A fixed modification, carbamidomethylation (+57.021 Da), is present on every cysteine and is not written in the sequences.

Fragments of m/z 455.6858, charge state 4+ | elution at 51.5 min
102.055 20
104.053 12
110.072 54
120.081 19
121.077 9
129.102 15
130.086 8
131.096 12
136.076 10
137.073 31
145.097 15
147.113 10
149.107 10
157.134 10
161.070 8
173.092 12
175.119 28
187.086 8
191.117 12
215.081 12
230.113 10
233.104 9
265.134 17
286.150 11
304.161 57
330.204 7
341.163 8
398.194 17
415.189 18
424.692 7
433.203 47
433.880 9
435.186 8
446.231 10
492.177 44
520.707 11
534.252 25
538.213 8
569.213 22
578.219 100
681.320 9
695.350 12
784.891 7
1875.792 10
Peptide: TAHDFESHDDMTEER [very high, 99%]
PTMs: none | Formula: C73H106N22O31S | Explained intensity: 56% | Backbone bonds with an ion: 7 of 14 | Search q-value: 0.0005 | Protein: Photosystem I P700 chlorophyll a apoprotein A2 (psaB, Q8MFA2) | Location: 27-41 | Taxon: Physcomitrium patens | Neutral mass: 1818.714 Da
Annotation:
  102.055 imm(E)
  104.053 imm(M)
  110.072 imm(H)
  120.081 imm(F)
  145.097 a2+
  173.092 b2+
  175.119 y1+
  286.150 y2-H2O+
  304.161 y2+
  415.189 y3-H2O+
  433.203 y3+
  520.707 b9++
  534.252 y4+
  569.213 b10-H2O++
  578.219 b10++

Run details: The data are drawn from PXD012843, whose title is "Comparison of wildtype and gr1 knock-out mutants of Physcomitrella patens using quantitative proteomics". Species of origin: Physcomitrium patens. Experimental condition: material: protonema; treatment: high light; time: 1 h; mixed genotypes: wild type background (plastid roGFP2 sensor line) and gr1 knockout. Proteolysis: trypsin. The instrument was Q Exactive, and the fragmentation method was HCD.